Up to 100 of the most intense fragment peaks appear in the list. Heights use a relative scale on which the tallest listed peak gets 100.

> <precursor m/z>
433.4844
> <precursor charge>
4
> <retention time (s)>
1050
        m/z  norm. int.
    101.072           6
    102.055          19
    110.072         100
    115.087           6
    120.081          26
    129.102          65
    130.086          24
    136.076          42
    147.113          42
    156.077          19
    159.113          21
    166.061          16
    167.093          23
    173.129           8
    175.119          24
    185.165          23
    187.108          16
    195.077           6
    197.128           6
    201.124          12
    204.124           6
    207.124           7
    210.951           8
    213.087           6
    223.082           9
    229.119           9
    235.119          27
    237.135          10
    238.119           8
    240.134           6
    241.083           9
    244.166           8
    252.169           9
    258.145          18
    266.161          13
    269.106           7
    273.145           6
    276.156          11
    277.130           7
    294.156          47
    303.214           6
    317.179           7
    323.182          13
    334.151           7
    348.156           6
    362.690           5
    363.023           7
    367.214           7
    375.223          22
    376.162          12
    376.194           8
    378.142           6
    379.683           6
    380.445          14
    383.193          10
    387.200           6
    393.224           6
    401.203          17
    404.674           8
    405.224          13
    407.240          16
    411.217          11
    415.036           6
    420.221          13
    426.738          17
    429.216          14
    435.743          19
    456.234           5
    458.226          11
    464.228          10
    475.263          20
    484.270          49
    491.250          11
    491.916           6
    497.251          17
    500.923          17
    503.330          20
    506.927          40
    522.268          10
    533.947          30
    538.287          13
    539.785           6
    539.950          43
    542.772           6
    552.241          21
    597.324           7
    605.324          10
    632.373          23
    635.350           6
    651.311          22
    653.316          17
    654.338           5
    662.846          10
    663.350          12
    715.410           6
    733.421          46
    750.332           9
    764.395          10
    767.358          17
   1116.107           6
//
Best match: LVH(cam)VEEPHTETVRK [tentative, 60%]; else (cam)-LVHVEEPHTETVRK [doubtful, 25%]
Localization is not certain.
What each peak is for the first candidate: 102.055 imm. E | 110.072 imm. H | 129.102 y1-H2O | 130.086 y1-NH3 | 147.113 y1 | 185.165 a2 | 204.124 b3²⁺ | 252.169 y4²⁺ | 303.214 y2 | 323.182 y8³⁺ | 367.214 y6²⁺ | 380.445 y12⁴⁺ | 393.224 internal-VH(cam)V | 407.240 b3 | 426.738 y7-H2O²⁺ | 435.743 y7²⁺ | 475.263 y8-H2O²⁺ | 484.270 y8²⁺ | 503.330 y4 | 506.927 y12³⁺ | 522.268 internal-VH(cam)VE | 539.785 y9-H2O²⁺ | 539.950 y13³⁺ | 552.241 internal-H(cam)VEE | 632.373 y5 | 635.350 b5 | 654.338 y11-NH3²⁺ | 662.846 y11²⁺ | 663.350 y11²⁺ 13C | 715.410 y6-H2O | 733.421 y6 | 764.395 b6

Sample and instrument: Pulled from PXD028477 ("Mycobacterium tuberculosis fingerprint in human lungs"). Species listed for the study: Homo sapiens and Mycobacterium tuberculosis H37Rv. Sample conditions: material: exhaled breath condensate; extract: total protein, trypsin digest. The proteins had been digested by trypsin. Spectra from Q Exactive HF-X.